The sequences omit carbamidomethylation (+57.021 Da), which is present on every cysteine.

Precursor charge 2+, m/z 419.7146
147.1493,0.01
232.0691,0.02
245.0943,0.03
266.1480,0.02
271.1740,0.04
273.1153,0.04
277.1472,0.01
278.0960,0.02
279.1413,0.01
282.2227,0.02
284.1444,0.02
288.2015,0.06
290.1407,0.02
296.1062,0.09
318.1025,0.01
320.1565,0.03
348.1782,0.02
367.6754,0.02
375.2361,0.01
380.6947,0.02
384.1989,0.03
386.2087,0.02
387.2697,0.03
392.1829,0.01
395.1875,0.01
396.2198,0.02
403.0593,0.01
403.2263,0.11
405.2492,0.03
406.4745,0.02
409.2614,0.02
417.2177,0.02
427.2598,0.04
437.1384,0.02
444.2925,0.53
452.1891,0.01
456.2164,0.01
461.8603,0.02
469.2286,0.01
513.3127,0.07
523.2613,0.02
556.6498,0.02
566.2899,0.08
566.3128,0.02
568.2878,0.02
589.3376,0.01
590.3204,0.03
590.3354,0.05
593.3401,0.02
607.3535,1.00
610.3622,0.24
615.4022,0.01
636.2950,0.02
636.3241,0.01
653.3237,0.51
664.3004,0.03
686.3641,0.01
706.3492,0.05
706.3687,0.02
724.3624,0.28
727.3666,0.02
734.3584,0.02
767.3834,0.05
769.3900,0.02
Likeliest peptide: ACYGVLR
Reliability: 99%
Molecular formula: C36H59N11O10S; Mass error: -2.5 ppm; From protein: Small ribosomal subunit protein uS3 (RPS3, P23396); Location: 118-124; Species: Homo sapiens; Order not fixed by the main ion series: L6-R7
Peak assignments:
147.1493,0.01 [n/a]
232.0691,0.02 [n/a]
245.0943,0.03 [n/a]
266.1480,0.02 [n/a]
271.1740,0.04 [y2-NH3]
273.1153,0.04 [n/a]
277.1472,0.01 [n/a]
278.0960,0.02 [n/a]
279.1413,0.01 [n/a]
282.2227,0.02 [n/a]
284.1444,0.02 [n/a]
288.2015,0.06 [y2]
290.1407,0.02 [n/a]
296.1062,0.09 [n/a]
318.1025,0.01 [n/a]
320.1565,0.03 [YGV internal]
348.1782,0.02 [n/a]
367.6754,0.02 [n/a]
375.2361,0.01 [n/a]
380.6947,0.02 [n/a]
384.1989,0.03 [y6++]
386.2087,0.02 [n/a]
387.2697,0.03 [y3]
392.1829,0.01 [n/a]
395.1875,0.01 [n/a]
396.2198,0.02 [n/a]
403.0593,0.01 [n/a]
403.2263,0.11 [n/a]
405.2492,0.03 [n/a]
406.4745,0.02 [n/a]
409.2614,0.02 [n/a]
417.2177,0.02 [n/a]
427.2598,0.04 [y4-NH3]
437.1384,0.02 [n/a]
444.2925,0.53 [y4]
452.1891,0.01 [n/a]
456.2164,0.01 [n/a]
461.8603,0.02 [n/a]
469.2286,0.01 [n/a]
513.3127,0.07 [n/a]
523.2613,0.02 [n/a]
556.6498,0.02 [n/a]
566.2899,0.08 [n/a]
566.3128,0.02 [n/a]
568.2878,0.02 [n/a]
589.3376,0.01 [n/a]
590.3204,0.03 [n/a]
590.3354,0.05 [n/a]
593.3401,0.02 [n/a]
607.3535,1.00 [y5]
610.3622,0.24 [n/a]
615.4022,0.01 [n/a]
636.2950,0.02 [n/a]
636.3241,0.01 [n/a]
653.3237,0.51 [n/a]
664.3004,0.03 [n/a]
686.3641,0.01 [n/a]
706.3492,0.05 [n/a]
706.3687,0.02 [n/a]
724.3624,0.28 [n/a]
727.3666,0.02 [n/a]
734.3584,0.02 [n/a]
767.3834,0.05 [y6]
769.3900,0.02 [n/a]

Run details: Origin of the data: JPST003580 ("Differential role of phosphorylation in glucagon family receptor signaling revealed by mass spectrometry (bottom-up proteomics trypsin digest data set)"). Taxonomy: Homo sapiens. Recorded for this sample: strain: FreeStyle 293-F; material: cells; treatment: vehicle (DMSO); time: 10 min. Proteins were subjected to digestion with trypsin.